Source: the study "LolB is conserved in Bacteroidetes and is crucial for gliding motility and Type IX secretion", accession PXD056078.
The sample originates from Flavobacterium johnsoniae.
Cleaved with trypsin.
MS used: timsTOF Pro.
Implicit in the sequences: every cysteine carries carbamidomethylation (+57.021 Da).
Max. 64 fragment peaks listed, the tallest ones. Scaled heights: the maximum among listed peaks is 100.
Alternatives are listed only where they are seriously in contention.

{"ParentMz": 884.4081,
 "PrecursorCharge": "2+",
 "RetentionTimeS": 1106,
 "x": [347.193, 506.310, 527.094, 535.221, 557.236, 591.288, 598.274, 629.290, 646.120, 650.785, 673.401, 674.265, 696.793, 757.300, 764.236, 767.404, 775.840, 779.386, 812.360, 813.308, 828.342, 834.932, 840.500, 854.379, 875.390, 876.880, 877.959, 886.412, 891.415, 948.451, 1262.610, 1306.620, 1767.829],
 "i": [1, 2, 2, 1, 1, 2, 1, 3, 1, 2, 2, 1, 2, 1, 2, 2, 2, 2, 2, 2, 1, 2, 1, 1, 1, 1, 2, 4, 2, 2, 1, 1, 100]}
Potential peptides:
  RFMGHTFAETQDEAK (probable)
Modifications: none | Chemical formula: C76H114N22O25S | Theoretical neutral mass: 1766.8046 Da | Precursor error: -1.7 ppm | Explained intensity: 8% | Backbone bonds with an ion: 6 of 14 | Organism: Flavobacterium johnsoniae
Peak labels: y(3) = 347.193, b(5) = 629.290, b(13)²⁺ = 775.840, prec-H2O²⁺ = 875.390, y(8) = 891.415, b(8) = 948.451, b(11) = 1306.620